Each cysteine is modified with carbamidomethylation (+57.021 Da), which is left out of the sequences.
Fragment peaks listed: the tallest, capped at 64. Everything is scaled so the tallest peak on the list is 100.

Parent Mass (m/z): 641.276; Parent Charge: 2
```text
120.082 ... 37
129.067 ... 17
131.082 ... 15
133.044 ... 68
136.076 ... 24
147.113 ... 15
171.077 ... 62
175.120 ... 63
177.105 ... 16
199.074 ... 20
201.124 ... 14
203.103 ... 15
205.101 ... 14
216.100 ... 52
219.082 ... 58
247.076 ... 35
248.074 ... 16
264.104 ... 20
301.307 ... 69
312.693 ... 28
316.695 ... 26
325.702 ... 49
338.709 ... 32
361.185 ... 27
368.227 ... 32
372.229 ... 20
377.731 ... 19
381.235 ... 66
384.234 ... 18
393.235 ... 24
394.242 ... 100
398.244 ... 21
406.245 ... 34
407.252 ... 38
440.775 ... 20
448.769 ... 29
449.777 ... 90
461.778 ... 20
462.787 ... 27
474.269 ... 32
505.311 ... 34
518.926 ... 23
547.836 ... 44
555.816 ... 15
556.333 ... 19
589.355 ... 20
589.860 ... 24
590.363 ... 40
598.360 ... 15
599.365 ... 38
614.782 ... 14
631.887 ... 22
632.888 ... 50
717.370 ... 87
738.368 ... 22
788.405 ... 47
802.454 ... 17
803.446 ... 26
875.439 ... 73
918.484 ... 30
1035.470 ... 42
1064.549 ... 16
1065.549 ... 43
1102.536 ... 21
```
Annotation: {"y6+": 717.370, "y8+": 875.439, "Imm-C(cam)": 133.044, "y1+": 175.120, "a2+": 219.082, "SAG internal": 216.100, "y7+": 788.405, "y9+": 1035.470, "b2+": 247.076, "y4+": 474.269, "y3+": 361.185}
Sequence: DMCSAGWLADR
Confidence: 99%
Mods: only the fixed ones
Theoretical neutral mass: 1280.5278 Da
Matched intensity: 27%
Cleavages seen: 7 of 10
Neutral mass: 1280.537 Da
Specificity: one end was not made by the enzyme
Order not fixed by the main ion series: D1-M2, G6-W7, A9-D10

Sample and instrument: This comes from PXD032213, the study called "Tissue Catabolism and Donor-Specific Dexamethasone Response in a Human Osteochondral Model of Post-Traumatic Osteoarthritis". The sample was obtained from Homo sapiens. Conditions of this sample: material: explant culture medium; clinical group: normal (Collins grade 0-1); treatment: mechanical injury + TNF-alpha/IL-6/sIL-6R; dose: 60% strain impact; 25 ng/mL TNF-alpha + 50 ng/mL IL-6 + 250 ng/mL sIL-6R; time: pooled medium days 3-21; medium: low-glucose phenol red-free DMEM. Protease used: trypsin. Setup: Q Exactive HF-X, HCD.